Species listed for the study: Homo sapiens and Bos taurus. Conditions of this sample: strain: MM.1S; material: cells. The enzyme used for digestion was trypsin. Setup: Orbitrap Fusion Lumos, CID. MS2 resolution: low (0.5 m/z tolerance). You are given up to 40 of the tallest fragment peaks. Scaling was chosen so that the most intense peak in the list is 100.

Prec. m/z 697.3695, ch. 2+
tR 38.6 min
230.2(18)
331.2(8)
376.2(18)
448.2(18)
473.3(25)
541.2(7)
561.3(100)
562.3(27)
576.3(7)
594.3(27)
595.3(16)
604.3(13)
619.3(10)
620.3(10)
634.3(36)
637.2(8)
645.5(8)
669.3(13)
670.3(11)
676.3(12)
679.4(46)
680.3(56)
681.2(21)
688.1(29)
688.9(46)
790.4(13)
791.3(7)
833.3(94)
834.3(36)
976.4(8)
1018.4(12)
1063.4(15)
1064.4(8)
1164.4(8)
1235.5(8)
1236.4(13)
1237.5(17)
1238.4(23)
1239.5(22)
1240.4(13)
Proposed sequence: (+229.16)-TSGENDGQK(+229.16) (near certain, 99%)
Modifications: a TMT 6/10/11-plex tag on the N-terminus and a TMT 6/10/11-plex tag on K9 | Formula: C51[13C]8H98N14[15N]2O22 | Theoretical neutral mass: 1392.7251 Da | Bonds covered: 6 of 8 | Protein match: Calmodulin regulator protein PCP4 (PCP4, P48539) | Position in protein: 16-24 | Organism: Homo sapiens | Observed mass: 1392.724 Da | Order taken from the database: G3-E4, G7-Q8
Explained peaks: y3 (561.3); b6 (833.3); b6 isotope (834.3); parent-H2O^2 (688.1); y3 isotope (562.3); y1 (376.2); y8 (1063.4); y5 (790.4); b4 (604.3); b8 (1018.4); y4 (676.3); y8 isotope (1064.4); y7 (976.4); b1 (331.2); a4 (576.3); y5 isotope (791.3)